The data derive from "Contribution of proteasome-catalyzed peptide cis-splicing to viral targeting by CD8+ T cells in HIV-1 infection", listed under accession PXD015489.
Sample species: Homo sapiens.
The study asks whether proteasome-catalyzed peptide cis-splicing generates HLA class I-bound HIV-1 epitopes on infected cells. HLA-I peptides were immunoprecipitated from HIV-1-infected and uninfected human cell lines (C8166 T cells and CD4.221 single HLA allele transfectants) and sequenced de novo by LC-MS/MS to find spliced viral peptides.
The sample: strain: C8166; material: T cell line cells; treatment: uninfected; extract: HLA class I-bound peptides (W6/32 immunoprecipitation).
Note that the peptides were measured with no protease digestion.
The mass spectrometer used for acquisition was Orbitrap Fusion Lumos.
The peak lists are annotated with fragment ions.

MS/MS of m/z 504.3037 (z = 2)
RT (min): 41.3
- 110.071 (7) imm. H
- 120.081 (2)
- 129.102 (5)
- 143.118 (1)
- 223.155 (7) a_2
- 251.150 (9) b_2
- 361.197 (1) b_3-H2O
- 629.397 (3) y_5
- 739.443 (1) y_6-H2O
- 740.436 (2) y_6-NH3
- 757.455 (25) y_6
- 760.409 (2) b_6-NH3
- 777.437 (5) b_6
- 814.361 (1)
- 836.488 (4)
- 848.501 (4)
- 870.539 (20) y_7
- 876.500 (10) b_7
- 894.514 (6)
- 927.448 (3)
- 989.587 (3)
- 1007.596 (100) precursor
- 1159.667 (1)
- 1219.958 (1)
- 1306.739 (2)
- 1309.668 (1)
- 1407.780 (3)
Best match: HLQLREVL - 0.99
Formula: C45H78N14O12 | Theoretical neutral mass: 1006.5924 Da | Error: +0.5 ppm | Backbone bonds with an ion: 5 of 7 | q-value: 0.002 | Organism: Homo sapiens | Neutral mass: 1006.593 Da